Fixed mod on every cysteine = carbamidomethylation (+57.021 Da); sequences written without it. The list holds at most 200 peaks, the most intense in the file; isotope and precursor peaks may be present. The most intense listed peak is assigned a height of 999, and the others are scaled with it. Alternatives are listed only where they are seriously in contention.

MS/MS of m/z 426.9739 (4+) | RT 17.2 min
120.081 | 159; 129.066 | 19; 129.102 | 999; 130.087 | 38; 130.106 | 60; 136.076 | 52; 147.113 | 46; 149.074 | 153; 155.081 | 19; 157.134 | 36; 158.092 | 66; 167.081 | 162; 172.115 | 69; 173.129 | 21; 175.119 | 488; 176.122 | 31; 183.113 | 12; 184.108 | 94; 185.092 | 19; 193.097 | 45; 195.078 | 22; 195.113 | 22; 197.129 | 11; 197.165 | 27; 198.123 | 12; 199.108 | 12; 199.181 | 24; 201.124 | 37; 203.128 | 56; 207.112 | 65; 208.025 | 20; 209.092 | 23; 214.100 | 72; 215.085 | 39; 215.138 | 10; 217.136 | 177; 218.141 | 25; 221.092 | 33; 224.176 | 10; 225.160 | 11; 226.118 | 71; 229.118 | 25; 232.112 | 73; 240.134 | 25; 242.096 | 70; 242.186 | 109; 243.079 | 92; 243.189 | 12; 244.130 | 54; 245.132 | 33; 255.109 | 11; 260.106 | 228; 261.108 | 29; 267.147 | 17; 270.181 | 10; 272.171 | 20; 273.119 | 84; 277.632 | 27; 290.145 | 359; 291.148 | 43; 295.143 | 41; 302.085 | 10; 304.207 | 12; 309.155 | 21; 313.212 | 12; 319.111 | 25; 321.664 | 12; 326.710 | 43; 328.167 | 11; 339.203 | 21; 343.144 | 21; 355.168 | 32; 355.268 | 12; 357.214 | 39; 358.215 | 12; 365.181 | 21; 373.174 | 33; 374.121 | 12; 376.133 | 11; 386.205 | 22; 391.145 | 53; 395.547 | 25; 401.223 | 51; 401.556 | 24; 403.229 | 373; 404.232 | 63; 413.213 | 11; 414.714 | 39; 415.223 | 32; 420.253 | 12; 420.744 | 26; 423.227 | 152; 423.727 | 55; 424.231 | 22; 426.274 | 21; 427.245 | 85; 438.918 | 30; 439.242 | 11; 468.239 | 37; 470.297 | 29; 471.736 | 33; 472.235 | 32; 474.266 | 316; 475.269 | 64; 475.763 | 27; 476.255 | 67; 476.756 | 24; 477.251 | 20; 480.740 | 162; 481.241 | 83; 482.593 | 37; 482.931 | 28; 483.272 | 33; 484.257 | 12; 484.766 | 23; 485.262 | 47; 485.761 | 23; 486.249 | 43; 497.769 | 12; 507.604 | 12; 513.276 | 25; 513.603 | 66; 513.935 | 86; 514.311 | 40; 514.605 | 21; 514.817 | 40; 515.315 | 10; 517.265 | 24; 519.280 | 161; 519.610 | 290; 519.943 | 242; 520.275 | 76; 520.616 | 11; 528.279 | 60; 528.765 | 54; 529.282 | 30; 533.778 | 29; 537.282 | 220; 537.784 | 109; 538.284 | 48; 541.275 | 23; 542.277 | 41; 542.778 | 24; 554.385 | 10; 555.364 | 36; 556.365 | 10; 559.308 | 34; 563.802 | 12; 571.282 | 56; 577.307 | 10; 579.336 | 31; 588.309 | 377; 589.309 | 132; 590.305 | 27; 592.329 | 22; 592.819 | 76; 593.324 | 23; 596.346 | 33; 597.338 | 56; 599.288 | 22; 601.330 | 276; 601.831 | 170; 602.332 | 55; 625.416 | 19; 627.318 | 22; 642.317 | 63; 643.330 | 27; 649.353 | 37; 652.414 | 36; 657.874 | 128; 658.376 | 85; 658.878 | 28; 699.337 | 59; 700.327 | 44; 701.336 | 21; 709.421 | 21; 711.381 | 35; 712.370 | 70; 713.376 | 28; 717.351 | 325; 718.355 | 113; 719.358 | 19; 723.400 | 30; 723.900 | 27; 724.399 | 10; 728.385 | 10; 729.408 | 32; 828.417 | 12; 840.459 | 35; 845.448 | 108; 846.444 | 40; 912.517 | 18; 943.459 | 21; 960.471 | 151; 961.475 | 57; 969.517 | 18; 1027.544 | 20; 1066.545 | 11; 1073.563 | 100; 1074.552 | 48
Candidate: MQMLKLDKENAIDR
Posterior probability: 50%
Competing matches: MQMLKLDKENALDR (prob. 50%)
The I/L forms fit the peaks equally well.
What each peak is, taking the likeliest candidate: {"158.092": "y1-NH3", "175.119": "y1", "176.122": "y1 isotope", "201.124": "internal LD-CO", "217.136": "internal ML-CO", "218.141": "internal ML-CO isotope", "229.118": "internal LD", "232.112": "a2", "242.096": "b2-H2O", "242.186": "internal LK", "243.079": "b2-NH3", "243.189": "internal LK isotope", "244.130": "internal DK", "245.132": "internal ML", "260.106": "b2", "261.108": "b2 isotope", "273.119": "y2-NH3", "290.145": "y2", "291.148": "y2 isotope", "355.268": "internal LKL", "357.214": "internal KLD", "358.215": "internal KLD isotope", "373.174": "internal DKE", "374.121": "b3-NH3", "386.205": "y3-NH3", "391.145": "b3", "401.223": "y10+++", "401.556": "y10+++ isotope", "403.229": "y3", "404.232": "y3 isotope", "414.714": "y7-NH3++", "423.227": "y7++", "423.727": "y7++ isotope", "424.231": "y7++ 2nd isotope", "438.918": "y11+++", "470.297": "internal LKLD", "471.736": "y8-H2O++", "472.235": "y8-H2O++ isotope", "474.266": "y4", "475.269": "y4 isotope", "480.740": "y8++", "481.241": "y8++ isotope", "482.593": "y12+++", "482.931": "y12+++ isotope", "528.279": "y9-H2O++", "528.765": "y9-NH3++", "537.282": "y9++", "537.784": "y9++ isotope", "538.284": "y9++ 2nd isotope", "571.282": "y5-NH3", "588.309": "y5", "589.309": "y5 isotope", "592.329": "y10-H2O++", "592.819": "y10-NH3++", "593.324": "y10-NH3++ isotope", "601.330": "y10++", "601.831": "y10++ isotope", "602.332": "y10++ 2nd isotope", "649.353": "y11-NH3++", "657.874": "y11++", "658.376": "y11++ isotope", "658.878": "y11++ 2nd isotope", "699.337": "y6-H2O", "700.327": "y6-NH3", "701.336": "y6-NH3 isotope", "717.351": "y6", "718.355": "y6 isotope", "719.358": "y6 2nd isotope", "728.385": "b6-NH3", "828.417": "y7-NH3", "845.448": "y7", "846.444": "y7 isotope", "960.471": "y8", "961.475": "y8 isotope", "1073.563": "y9"}

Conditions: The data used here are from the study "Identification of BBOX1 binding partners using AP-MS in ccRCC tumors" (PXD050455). organism=Homo sapiens. Conditions of this sample: material: cell-derived xenograft tumor; extract: HA-agarose immunoprecipitate, tryptic digest. Proteolysis: trypsin. Note that the data were acquired on Q Exactive HF with HCD fragmentation.